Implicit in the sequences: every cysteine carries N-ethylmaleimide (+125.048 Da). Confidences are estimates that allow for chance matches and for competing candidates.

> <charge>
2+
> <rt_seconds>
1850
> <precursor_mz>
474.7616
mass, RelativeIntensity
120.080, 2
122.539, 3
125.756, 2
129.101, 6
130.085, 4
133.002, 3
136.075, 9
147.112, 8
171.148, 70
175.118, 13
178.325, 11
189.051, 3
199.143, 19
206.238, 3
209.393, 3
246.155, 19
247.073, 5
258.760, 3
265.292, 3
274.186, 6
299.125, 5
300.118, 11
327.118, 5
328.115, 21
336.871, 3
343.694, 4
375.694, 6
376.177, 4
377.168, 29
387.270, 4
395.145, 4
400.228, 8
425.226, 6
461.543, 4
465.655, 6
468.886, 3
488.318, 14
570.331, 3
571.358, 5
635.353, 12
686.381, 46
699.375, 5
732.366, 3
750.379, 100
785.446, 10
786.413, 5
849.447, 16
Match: VVDM[+15.9949]TIVR [0.99]
PTMs: oxidation on M4; Monoisotopic mass: 947.5110 Da; Precursor error: -2.5 ppm; Bond coverage: 7 of 7
Peaks accounted for:
171.148 a2+
175.118 y1+
199.143 b2+
274.186 y2+
343.694 y6-CH4SO++
375.694 y6++
387.270 y3+
425.226 y7++
488.318 y4+
571.358 y5-CH4SO+
635.353 y5+
686.381 y6-CH4SO+
732.366 y6-H2O+
750.379 y6+
785.446 y7-CH4SO+
849.447 y7+
Probable second peptide in the scan: YSEGLPGAR [z=2] - y2+ 246.155, y4+ 400.228, y6+ 570.331, y7+ 699.375, y8+ 786.413

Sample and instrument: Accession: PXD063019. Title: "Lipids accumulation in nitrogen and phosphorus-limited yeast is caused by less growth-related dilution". Species listed for the study: Yarrowia lipolytica and Rhodotorula toruloides. Conditions of this sample: strain: IFO0880; material: cells; method: label-free data-dependent acquisition, Orbitrap Fusion Lumos. Protease: trypsin. Fragmentation method: HCD.